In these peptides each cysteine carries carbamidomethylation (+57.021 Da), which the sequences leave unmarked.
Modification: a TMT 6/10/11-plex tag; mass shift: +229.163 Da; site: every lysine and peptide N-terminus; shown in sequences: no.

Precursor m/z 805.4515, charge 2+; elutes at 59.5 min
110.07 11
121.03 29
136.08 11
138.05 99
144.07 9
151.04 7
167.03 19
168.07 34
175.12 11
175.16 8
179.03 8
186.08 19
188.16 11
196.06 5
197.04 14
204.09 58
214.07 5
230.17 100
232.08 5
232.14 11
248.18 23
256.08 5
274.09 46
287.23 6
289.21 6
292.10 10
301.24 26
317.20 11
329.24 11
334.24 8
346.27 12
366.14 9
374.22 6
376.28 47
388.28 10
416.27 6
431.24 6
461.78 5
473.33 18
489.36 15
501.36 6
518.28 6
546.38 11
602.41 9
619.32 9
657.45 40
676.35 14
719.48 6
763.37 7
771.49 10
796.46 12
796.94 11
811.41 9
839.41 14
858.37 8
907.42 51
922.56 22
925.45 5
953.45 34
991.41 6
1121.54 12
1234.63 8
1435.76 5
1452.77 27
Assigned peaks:
376.28 y1 +K
489.36 y2 +L
657.45 y4 +PA
771.49 y5 +N
317.20 b1 +S
374.22 b2 +G
431.24 b3 +G
518.28 b4 +S
619.32 b5 +T
676.35 b6 +G
839.41 b7 +Y
953.45 b8 +N
1121.54 b10 +PA
1234.63 b11 +L
289.21 a1
811.41 a7
796.94 prec-NH3^2
136.08 immonium Y
230.17 cleaved tag
Rank 1: SGGSTGYNPALK, very strong, 99%
PTMs: only the fixed ones; Calculated mass: 1608.8877 Da; Precursor error: +0.5 ppm; Explained intensity: 33%; Bond coverage: 10 of 11; Observed mass: 1608.888 Da

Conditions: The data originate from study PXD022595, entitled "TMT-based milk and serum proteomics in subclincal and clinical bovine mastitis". The specimen is from Bos taurus. Conditions of this sample: material: serum. Digested with trypsin. MS used: Q Exactive.